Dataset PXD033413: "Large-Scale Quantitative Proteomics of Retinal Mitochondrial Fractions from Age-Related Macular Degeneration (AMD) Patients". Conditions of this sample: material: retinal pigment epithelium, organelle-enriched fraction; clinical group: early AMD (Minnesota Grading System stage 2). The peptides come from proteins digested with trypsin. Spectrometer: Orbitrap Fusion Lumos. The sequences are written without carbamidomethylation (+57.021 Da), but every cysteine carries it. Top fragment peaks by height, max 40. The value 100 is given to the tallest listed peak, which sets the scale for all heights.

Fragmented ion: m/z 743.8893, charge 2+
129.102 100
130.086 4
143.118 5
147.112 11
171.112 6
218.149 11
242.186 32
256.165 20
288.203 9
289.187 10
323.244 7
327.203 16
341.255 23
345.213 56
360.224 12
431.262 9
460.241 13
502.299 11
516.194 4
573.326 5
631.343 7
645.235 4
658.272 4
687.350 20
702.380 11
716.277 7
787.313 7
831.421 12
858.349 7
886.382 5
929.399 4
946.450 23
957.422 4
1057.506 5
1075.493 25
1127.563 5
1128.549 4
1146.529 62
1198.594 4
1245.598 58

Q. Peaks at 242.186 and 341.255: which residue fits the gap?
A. The spacing comes out at 99.069. That corresponds to valine (V), residue mass 99.068.

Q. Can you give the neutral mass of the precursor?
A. 1485.764 Da, i.e. (m/z − 1.00728) × 2.

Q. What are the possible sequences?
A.
#1 IKVAEDEAEAAAAAK - 0.99

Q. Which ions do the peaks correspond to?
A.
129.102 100 y1-18
130.086 4 y1-17
143.118 5 VA-28 internal
147.112 11 y1
171.112 6 VA internal
218.149 11 y2
242.186 32 b2
256.165 20 none
288.203 9 none
289.187 10 y3
323.244 7 b3-18
327.203 16 none
341.255 23 b3
345.213 56 none
360.224 12 y4
431.262 9 y5
460.241 13 none
502.299 11 y6
516.194 4 none
573.326 5 none
631.343 7 y7
645.235 4 none
658.272 4 none
687.350 20 y14^2+
702.380 11 y8
716.277 7 none
787.313 7 none
831.421 12 y9
858.349 7 none
886.382 5 none
929.399 4 none
946.450 23 y10
957.422 4 none
1057.506 5 none
1075.493 25 y11
1127.563 5 b11
1128.549 4 none
1146.529 62 y12
1198.594 4 b12
1245.598 58 y13